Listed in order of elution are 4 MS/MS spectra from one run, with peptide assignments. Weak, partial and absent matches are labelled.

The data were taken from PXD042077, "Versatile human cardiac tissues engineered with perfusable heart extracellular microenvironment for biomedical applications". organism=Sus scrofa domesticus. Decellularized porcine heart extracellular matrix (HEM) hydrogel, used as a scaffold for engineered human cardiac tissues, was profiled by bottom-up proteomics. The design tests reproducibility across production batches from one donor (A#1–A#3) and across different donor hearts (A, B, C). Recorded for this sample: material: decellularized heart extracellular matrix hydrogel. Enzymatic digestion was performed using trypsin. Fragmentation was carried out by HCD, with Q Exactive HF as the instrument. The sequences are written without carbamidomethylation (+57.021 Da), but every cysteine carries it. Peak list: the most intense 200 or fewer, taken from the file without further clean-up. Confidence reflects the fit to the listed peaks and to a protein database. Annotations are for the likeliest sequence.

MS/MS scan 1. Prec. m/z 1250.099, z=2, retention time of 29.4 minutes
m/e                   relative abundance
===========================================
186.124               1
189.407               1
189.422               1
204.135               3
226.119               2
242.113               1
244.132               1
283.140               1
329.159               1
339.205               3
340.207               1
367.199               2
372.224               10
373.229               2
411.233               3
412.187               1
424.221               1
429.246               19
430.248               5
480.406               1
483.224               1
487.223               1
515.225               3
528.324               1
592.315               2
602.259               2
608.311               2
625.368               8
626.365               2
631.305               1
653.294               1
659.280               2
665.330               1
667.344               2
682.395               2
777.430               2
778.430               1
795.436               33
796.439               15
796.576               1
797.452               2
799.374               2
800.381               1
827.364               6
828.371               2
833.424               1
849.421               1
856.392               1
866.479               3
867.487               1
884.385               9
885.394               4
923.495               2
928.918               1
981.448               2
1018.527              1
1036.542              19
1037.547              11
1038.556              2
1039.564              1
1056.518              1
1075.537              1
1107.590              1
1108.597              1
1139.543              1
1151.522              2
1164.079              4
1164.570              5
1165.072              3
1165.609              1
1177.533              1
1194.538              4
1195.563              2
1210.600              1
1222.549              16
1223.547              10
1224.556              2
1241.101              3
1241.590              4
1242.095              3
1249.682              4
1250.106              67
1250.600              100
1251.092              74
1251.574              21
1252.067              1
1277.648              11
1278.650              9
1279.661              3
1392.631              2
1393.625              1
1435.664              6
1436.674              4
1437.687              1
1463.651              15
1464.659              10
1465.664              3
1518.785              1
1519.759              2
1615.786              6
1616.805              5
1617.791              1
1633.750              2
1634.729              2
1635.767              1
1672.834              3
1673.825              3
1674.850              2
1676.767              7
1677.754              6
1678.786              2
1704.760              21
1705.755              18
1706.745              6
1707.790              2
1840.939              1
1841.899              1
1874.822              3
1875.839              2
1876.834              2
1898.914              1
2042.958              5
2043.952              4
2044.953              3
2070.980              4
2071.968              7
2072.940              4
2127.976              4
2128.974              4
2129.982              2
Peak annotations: no ion series assigned
Peptide call: unassigned
Observed mass: 2498.183 Da

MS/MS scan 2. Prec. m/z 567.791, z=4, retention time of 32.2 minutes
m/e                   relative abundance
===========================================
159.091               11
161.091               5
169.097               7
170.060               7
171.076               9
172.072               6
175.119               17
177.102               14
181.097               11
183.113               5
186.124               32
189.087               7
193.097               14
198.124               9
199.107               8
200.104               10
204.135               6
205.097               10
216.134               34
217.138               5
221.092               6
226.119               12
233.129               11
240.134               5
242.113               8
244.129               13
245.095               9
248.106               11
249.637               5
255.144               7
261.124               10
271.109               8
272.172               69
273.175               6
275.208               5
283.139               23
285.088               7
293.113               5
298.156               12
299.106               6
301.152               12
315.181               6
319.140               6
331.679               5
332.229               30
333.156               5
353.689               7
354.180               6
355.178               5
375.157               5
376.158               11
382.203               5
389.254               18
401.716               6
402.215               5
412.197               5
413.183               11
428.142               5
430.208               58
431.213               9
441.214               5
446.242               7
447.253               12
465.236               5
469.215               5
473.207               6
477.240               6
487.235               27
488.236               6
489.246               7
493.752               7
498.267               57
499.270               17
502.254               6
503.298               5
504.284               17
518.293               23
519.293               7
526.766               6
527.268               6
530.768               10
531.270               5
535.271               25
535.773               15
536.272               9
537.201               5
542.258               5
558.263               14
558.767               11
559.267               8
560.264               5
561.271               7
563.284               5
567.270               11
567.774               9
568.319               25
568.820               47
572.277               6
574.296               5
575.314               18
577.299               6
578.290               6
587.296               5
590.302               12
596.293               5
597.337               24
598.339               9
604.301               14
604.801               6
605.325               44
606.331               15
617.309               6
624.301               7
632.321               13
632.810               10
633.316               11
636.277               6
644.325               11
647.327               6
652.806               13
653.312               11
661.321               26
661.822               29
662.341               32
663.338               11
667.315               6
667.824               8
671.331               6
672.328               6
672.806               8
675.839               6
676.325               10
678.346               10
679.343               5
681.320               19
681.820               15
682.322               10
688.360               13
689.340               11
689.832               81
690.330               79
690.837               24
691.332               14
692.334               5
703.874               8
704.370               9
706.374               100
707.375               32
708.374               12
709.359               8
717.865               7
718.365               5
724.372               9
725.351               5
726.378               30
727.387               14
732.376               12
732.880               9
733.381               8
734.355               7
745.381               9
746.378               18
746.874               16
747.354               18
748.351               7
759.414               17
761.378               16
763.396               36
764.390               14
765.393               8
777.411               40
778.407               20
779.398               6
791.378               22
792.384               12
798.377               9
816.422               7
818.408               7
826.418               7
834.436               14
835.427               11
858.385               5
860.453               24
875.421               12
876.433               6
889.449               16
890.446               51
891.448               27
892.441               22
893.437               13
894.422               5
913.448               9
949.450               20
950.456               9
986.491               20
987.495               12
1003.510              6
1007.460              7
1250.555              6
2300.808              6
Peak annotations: no ion series assigned
Peptide call: not identified
Observed mass: 2267.135 Da

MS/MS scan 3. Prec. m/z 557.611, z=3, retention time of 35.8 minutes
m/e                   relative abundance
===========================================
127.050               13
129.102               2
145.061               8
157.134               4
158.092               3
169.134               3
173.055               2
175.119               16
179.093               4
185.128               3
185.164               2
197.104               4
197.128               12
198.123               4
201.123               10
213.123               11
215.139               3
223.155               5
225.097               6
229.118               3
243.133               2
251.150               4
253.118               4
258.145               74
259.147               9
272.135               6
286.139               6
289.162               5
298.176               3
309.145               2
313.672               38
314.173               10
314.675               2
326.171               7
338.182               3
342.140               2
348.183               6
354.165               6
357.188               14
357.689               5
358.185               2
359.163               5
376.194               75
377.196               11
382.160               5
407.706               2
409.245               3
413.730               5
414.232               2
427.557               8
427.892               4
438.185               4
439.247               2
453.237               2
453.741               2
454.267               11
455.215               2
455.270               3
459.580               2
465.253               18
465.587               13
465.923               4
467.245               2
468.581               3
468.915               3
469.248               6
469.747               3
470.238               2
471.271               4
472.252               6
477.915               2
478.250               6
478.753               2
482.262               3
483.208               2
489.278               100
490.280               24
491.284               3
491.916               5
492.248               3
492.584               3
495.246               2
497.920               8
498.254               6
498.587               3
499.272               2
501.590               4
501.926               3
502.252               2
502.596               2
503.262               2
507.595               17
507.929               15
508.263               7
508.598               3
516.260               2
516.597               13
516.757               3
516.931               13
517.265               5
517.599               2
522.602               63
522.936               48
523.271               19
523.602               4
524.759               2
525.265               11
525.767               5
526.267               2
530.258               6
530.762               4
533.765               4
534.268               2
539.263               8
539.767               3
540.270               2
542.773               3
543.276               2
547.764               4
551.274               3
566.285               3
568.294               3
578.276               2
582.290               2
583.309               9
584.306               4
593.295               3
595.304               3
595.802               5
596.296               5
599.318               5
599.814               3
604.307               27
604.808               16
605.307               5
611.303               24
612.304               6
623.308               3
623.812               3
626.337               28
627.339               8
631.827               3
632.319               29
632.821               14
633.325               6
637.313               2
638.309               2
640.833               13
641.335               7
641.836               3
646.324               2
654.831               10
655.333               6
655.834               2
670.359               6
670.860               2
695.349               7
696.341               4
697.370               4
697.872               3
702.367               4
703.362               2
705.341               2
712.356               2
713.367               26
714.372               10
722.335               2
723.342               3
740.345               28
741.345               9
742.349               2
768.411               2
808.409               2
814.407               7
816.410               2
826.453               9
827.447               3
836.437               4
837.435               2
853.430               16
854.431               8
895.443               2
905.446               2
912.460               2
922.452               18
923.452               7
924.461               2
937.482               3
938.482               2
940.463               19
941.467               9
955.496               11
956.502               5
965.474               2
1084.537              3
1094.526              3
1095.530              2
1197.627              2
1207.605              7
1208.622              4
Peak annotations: no ion series assigned
Peptide call: unassigned
Observed mass: 1669.811 Da

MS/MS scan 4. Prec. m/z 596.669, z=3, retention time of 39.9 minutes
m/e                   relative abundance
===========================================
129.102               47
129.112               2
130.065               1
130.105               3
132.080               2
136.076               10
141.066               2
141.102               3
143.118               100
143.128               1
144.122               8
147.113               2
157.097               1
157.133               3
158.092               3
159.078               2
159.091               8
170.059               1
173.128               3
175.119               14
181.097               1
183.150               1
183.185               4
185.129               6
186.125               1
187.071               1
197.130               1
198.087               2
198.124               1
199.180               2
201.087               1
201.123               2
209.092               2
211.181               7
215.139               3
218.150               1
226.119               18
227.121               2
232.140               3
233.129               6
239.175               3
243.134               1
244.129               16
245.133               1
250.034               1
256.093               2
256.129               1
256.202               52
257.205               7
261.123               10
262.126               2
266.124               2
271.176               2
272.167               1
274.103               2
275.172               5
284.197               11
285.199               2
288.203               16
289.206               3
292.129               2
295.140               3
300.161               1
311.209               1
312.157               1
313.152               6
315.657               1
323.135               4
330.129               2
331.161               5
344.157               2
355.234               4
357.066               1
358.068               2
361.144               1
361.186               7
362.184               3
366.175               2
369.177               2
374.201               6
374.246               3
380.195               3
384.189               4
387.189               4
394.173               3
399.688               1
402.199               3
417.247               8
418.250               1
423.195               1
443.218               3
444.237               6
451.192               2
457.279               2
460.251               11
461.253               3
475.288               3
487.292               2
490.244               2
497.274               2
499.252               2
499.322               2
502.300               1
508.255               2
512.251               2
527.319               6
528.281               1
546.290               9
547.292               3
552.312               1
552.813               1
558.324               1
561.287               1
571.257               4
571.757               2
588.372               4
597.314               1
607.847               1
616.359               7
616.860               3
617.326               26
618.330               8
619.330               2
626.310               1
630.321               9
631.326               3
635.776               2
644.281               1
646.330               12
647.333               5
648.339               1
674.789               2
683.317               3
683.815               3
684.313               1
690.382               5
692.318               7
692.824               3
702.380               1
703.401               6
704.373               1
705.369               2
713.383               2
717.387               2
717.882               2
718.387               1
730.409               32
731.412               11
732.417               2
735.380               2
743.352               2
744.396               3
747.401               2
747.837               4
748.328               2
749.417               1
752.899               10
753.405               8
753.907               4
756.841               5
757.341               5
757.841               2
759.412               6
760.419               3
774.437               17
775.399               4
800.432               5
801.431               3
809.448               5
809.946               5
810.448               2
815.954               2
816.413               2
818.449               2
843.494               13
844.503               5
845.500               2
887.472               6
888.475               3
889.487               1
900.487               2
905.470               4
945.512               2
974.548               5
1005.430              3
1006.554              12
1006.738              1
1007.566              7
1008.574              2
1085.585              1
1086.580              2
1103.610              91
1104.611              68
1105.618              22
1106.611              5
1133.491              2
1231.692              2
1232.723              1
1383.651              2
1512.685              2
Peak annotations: no ion series assigned
Peptide call: unknown
Observed mass: 1786.985 Da